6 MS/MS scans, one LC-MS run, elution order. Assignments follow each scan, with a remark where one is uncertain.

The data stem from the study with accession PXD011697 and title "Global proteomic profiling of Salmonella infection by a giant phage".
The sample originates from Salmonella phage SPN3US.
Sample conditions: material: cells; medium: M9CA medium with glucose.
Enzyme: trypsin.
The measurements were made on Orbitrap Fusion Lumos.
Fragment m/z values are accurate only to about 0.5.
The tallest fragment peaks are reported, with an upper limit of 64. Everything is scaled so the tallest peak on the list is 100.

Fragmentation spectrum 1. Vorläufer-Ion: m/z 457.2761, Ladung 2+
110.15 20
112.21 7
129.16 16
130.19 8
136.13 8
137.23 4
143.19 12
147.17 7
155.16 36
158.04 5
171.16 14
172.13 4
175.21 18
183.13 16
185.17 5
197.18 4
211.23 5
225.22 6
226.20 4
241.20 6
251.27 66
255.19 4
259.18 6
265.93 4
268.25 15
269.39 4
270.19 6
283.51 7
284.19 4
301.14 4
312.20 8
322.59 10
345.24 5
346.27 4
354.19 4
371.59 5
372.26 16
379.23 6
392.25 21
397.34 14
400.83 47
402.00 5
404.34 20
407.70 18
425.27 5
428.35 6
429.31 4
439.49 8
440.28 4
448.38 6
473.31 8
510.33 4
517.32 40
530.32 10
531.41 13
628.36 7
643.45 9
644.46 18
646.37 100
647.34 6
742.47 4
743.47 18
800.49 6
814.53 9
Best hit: no peptide assigned
Precursor neutral mass: 912.538 Da

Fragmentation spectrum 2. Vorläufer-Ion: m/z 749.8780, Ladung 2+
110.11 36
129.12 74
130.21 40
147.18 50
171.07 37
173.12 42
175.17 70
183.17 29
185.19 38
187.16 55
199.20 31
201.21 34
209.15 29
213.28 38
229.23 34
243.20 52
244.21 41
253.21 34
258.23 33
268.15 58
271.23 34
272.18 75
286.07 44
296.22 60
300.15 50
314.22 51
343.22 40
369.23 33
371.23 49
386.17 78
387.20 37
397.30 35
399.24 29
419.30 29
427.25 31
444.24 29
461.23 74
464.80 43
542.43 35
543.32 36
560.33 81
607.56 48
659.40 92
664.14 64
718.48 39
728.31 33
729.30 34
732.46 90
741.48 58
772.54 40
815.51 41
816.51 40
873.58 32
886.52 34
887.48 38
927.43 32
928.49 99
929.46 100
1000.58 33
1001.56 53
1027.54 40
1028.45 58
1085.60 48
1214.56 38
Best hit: (+42.01)-DLDLNASASAQPVR
Probability correct: 75%
Precursor neutral mass: 1497.741 Da
Peak identities:
| m/z | ion |
|---|---|
| 175.17 | y1 |
| 243.20 | a2 |
| 253.21 | b2-H2O |
| 271.23 | b2 |
| 371.23 | y3 |
| 386.17 | b3 |
| 399.24 | y8-H2O++ |
| 728.31 | y7 |
| 815.51 | y8 |
| 886.52 | y9 |
| 929.46 | b9 |
| 1000.58 | y10 |

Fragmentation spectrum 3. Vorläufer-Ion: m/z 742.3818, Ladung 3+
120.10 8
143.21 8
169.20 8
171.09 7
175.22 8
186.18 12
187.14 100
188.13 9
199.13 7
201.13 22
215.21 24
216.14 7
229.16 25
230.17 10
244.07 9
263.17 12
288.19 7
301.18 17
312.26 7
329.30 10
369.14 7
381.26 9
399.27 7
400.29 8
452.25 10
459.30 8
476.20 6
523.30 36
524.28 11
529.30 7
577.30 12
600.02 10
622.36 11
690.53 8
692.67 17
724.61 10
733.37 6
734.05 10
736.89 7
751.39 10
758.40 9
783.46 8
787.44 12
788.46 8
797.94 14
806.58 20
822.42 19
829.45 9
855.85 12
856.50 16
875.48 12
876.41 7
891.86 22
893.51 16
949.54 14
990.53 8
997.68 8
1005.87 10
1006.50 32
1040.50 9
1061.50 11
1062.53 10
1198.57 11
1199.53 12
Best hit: TLNDAVEVK(+57.02)HADNALTFGPR
Probability correct: 70%
Precursor neutral mass: 2224.124 Da
Peak identities:
| m/z | ion |
|---|---|
| 120.10 | Imm-F |
| 175.22 | y1 |
| 187.14 | a2 |
| 215.21 | b2 |
| 301.18 | a3 |
| 329.30 | y3 or b3 |
| 381.26 | y7++ |
| 400.29 | y11+++ |
| 459.30 | y4-NH3 |
| 476.20 | y4 |
| 577.30 | y5 |
| 600.02 | y11++ |
| 690.53 | y6 |
| 692.67 | y12++ |
| 806.58 | y14++ |
| 855.85 | y15++ |
| 875.48 | y8 |
| 876.41 | y8 iso1 |
| 891.86 | y16++ |
| 990.53 | y9 |
| 1006.50 | y18++ |
| 1061.50 | y10 |
| 1198.57 | y11 |

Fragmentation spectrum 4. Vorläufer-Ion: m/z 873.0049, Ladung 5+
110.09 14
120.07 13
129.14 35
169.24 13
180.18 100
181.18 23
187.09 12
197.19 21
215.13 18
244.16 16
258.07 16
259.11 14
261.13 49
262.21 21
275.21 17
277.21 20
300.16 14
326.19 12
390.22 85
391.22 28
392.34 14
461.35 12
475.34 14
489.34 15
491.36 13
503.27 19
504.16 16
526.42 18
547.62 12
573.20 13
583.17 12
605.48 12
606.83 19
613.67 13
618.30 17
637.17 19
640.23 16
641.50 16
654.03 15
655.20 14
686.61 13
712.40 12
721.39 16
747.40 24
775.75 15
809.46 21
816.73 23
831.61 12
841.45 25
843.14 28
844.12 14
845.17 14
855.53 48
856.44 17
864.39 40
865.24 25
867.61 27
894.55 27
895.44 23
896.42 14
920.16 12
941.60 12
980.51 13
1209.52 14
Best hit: LM(+15.99)EIAQQQHAQQQAGSADASANNAKDDDVVDAEFEEVKDK at M+1
Probability correct: 85%
Bonds covered: 7 of 39
Precursor neutral mass: 4359.988 Da (M+1 peak)
Stretches of unproven order: L1-M2, E3-I4, A5-V30, D31-E33, V37-K40
Peak identities:
| m/z | ion |
|---|---|
| 110.09 | Imm-H |
| 120.07 | Imm-F |
| 129.14 | y1-H2O |
| 261.13 | b2 |
| 390.22 | y3 or b3 |
| 489.34 | y4 |
| 503.27 | b4 |
| 605.48 | y10++ |
| 618.30 | y5 |
| 747.40 | y6 |
| 894.55 | y7 |
| 1209.52 | y10 |

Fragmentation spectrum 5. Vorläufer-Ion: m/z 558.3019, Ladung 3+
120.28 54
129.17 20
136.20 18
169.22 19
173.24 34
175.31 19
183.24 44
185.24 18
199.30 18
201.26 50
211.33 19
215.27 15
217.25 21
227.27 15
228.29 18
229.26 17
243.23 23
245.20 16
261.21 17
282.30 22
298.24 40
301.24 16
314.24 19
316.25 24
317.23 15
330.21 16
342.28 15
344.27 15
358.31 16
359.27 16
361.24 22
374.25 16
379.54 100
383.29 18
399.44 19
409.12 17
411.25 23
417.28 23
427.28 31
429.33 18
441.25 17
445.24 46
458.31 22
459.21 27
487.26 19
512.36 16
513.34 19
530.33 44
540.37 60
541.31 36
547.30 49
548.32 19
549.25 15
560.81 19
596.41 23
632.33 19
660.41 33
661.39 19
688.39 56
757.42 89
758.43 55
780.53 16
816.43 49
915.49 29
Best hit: IMNVSLSGIPLGEWR at M+1
Probability correct: 99%
Bonds covered: 6 of 14
Precursor neutral mass: 1671.884 Da (M+1 peak)
Stretches of unproven order: I1-M2, N3-I9, G12-E13
Peak identities:
| m/z | ion |
|---|---|
| 175.31 | y1 |
| 217.25 | a2 |
| 245.20 | b2 |
| 361.24 | y2 |
| 441.25 | b4-NH3 |
| 458.31 | b4 or b9++ |
| 547.30 | y4 |
| 548.32 | y4 iso1 |
| 660.41 | y5 |
| 757.42 | y6 |
| 758.43 | y6 iso1 |
| 915.49 | b9 |

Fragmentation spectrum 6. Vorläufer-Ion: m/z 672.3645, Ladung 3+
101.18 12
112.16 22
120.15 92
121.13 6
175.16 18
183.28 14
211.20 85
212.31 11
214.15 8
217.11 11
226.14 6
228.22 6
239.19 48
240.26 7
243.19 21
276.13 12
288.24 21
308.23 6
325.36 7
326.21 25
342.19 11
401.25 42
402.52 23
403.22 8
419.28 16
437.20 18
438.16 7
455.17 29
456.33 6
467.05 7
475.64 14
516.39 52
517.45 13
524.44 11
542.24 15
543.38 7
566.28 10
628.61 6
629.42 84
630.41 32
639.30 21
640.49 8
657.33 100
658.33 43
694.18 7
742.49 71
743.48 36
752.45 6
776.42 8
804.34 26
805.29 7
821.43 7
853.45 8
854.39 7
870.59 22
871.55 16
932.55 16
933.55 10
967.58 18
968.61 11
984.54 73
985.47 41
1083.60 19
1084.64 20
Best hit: (+26.02)-VLSESDFQVNQLLDILR
Probability correct: 90%
Bonds covered: 14 of 16
Precursor neutral mass: 2014.072 Da
Stretches of unproven order: V1-L2, L13-D14
Peak identities:
| m/z | ion |
|---|---|
| 120.15 | Imm-F |
| 175.16 | y1 |
| 211.20 | a2 |
| 228.22 | b4++ |
| 239.19 | b2 |
| 288.24 | y2 |
| 308.23 | b3-H2O |
| 326.21 | b3 |
| 401.25 | y3 |
| 437.20 | b4-H2O |
| 438.16 | b4-H2O iso1 |
| 455.17 | b4 |
| 456.33 | b4 iso1 |
| 516.39 | y4 or b9++ |
| 542.24 | b5 |
| 543.38 | b5 iso1 |
| 629.42 | y5 |
| 630.41 | y5 iso1 |
| 639.30 | b6-H2O |
| 640.49 | b6-H2O iso1 |
| 657.33 | b6 |
| 658.33 | b6 iso1 |
| 742.49 | y6 |
| 743.48 | y6 iso1 |
| 776.42 | a7 |
| 804.34 | b7 |
| 805.29 | b7 iso1 |
| 853.45 | y7-NH3 |
| 870.59 | y7 |
| 932.55 | b8 |
| 933.55 | b8 iso1 |
| 967.58 | y8-NH3 |
| 968.61 | y8-NH3 iso1 |
| 984.54 | y8 |
| 985.47 | y8 iso1 |
| 1083.60 | y9 |